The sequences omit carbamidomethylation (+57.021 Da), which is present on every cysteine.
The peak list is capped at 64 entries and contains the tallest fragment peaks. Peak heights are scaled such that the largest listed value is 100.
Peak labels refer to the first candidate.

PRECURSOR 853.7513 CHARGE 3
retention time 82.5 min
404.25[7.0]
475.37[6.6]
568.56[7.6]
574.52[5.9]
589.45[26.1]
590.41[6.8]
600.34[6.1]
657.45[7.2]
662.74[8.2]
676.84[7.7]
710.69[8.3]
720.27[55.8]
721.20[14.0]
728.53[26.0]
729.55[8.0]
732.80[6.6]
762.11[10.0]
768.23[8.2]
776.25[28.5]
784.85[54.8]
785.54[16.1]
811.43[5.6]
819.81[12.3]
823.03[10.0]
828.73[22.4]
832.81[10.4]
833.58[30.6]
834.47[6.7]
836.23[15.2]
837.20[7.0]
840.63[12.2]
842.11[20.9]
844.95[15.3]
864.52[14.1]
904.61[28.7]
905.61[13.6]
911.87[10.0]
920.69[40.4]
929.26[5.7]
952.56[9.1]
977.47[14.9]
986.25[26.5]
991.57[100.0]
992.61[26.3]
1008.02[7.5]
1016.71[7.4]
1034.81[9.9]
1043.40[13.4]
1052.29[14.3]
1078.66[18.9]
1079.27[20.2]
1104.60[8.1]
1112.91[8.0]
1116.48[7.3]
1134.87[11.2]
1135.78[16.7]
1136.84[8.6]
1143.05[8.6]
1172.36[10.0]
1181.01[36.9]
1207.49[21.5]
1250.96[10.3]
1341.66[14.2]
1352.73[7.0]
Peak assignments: 991.57 is y9 | 720.27 is y6 | 784.85 is b14^2+ | 920.69 is b17^2+ | 1181.01 is y21^2+ | 833.58 is y7 | 904.61 is y8 | 986.25 is b18^2+ | 992.61 is y9 M+1 | 589.45 is y5 | 728.53 is b13^2+ | 828.73 is b15^2+ | 1207.49 is b22^2+ | 1078.66 is b20^2+ | 1052.29 is y19^2+ | 1341.66 is b12 | 721.20 is y6 M+1 | 905.61 is y8 M+1 | 1043.40 is b19^2+ or y19-H2O^2+ | 840.63 is b8 | 952.56 is y17^2+ or b9-NH3 | 1143.05 is b21^2+ | 1104.60 is y10 | 1016.71 is y18^2+ | 1116.48 is y20^2+ | 404.25 is y3 | 590.41 is y5 M+1 | 834.47 is y7 M+1 | 475.37 is y4
Top candidate: AQEQAQAIEKDENISALMNAEQK, confident
Monoisotopic mass: 2558.2282 Da
Error: +1.5 ppm
Share of listed intensity explained: 64%
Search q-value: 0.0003
Source protein: UPF0342 protein NWMN_1737 (NWMN_1737, A6QI27)
Neutral mass: 2558.232 Da
Residues whose order the peaks leave open: A1-Q2, Q6-I8, E9-E12

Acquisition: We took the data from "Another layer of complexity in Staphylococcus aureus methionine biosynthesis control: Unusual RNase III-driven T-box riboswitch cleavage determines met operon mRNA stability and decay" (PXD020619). Taxon: Staphylococcus aureus subsp. aureus str. Newman. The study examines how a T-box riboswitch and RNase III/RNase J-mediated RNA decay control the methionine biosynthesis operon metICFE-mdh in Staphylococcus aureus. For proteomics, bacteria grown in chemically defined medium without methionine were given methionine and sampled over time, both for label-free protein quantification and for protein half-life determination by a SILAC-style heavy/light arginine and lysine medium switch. Cleaved with trypsin. Tandem mass spectra were obtained by CID. MS2 resolution: low (0.5 m/z tolerance).